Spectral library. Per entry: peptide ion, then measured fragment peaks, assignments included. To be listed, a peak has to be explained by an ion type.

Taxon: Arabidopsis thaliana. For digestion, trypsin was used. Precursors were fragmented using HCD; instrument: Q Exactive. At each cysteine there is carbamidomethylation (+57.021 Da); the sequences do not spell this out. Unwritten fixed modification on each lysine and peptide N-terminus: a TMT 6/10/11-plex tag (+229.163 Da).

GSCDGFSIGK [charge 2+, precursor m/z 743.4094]
picco 230.175 int. 100 [cleaved tag]
picco 287.199 int. 9 [b1]
picco 346.236 int. 6 [a2]
picco 374.227 int. 5 [b2]
picco 376.283 int. 28 [y1]
picco 433.307 int. 32 [y2]
picco 546.390 int. 6 [y3]
picco 633.424 int. 11 [y4]
picco 634.417 int. 7 [y4+i]
picco 649.295 int. 28 [b4]
picco 734.904 int. 16 [precursor-NH3²⁺]
picco 837.516 int. 17 [y6]
picco 1110.538 int. 8 [b9]
Est. probability: 0.99

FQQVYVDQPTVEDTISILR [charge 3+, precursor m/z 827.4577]
picco 120.083 int. 22 [imm F]
picco 136.078 int. 100 [imm Y]
picco 175.123 int. 33 [y1]
picco 230.174 int. 72 [cleaved tag]
picco 505.311 int. 27 [b2]
picco 633.367 int. 82 [b3]
picco 702.466 int. 26 [y6]
picco 704.440 int. 16 [a4]
picco 732.440 int. 84 [b4]
picco 817.497 int. 17 [y7]
picco 895.503 int. 27 [b5]
picco 928.519 int. 11 [y8-H2O]
picco 946.548 int. 23 [y8]
picco 1109.602 int. 16 [b7]
picco 1243.713 int. 20 [y11]
Est. probability: 0.99

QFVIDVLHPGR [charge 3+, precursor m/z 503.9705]
picco 110.073 int. 100 [imm H]
picco 120.083 int. 82 [imm F]
picco 155.083 int. 15 [internal PG]
picco 158.095 int. 14 [y1-NH3]
picco 175.121 int. 72 [y1]
picco 223.158 int. 9 [internal LH-CO]
picco 229.121 int. 12 [internal ID]
picco 230.173 int. 79 [cleaved tag]
picco 233.633 int. 27 [y4²⁺]
picco 235.123 int. 12 [internal HP]
picco 251.154 int. 17 [internal LH]
picco 312.174 int. 30 [y3-NH3]
picco 329.199 int. 92 [y3]
picco 358.234 int. 46 [b1]
picco 466.263 int. 44 [y4]
picco 467.260 int. 14 [y4+i]
picco 477.314 int. 12 [a2]
picco 579.343 int. 30 [y5]
picco 591.349 int. 13 [b8²⁺]
picco 604.376 int. 63 [b3]
picco 631.359 int. 9 [b9-NH3²⁺]
picco 678.423 int. 11 [y6]
picco 717.452 int. 12 [b4]
picco 793.441 int. 25 [y7]
picco 832.490 int. 98 [b5]
picco 931.572 int. 9 [b6]
Est. probability: 0.99

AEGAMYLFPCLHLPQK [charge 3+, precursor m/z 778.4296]
picco 110.073 int. 46 [imm H]
picco 120.082 int. 36 [imm F]
picco 136.077 int. 34 [imm Y]
picco 223.158 int. 9 [internal LH-CO]
picco 230.098 int. 7 [internal PC-CO]
picco 230.173 int. 27 [cleaved tag]
picco 251.154 int. 10 [internal LH]
picco 258.094 int. 16 [internal PC]
picco 301.209 int. 6 [b1]
picco 371.179 int. 7 [internal PCL]
picco 376.281 int. 32 [y1]
picco 430.256 int. 4 [b2]
picco 504.341 int. 8 [y2]
picco 508.239 int. 6 [internal PCLH]
picco 558.315 int. 13 [b4]
picco 601.395 int. 100 [y3]
picco 621.324 int. 3 [internal PCLHL]
picco 661.359 int. 5 [a5]
picco 689.358 int. 35 [b5]
picco 714.481 int. 17 [y4]
picco 851.544 int. 4 [y5]
picco 852.421 int. 43 [b6]
picco 965.506 int. 33 [b7]
picco 1084.574 int. 4 [a8]
picco 1085.588 int. 4 [a8+i]
picco 1112.580 int. 23 [b8]
picco 1113.582 int. 27 [b8+i]
picco 1221.713 int. 4 [y8]
Est. probability: 0.99

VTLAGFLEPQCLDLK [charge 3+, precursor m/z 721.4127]
picco 120.080 int. 68 [imm F]
picco 198.123 int. 18 [internal PQ-CO]
picco 226.117 int. 52 [internal PQ]
picco 230.169 int. 51 [cleaved tag]
picco 301.245 int. 10 [a1]
picco 329.237 int. 18 [b1]
picco 376.275 int. 70 [y1]
picco 386.146 int. 21 [internal PQC]
picco 430.287 int. 23 [b2]
picco 489.358 int. 74 [y2]
picco 515.375 int. 11 [a3]
picco 543.375 int. 14 [b3]
picco 551.806 int. 20 [y7²⁺]
picco 604.384 int. 73 [y3]
picco 614.402 int. 32 [b4]
picco 671.426 int. 100 [b5]
picco 717.465 int. 30 [y4]
picco 790.505 int. 30 [a6]
picco 818.496 int. 98 [b6]
picco 877.494 int. 42 [y5]
picco 931.581 int. 34 [b7]
picco 1060.619 int. 47 [b8]
picco 1102.613 int. 30 [y7]
Est. probability: 0.99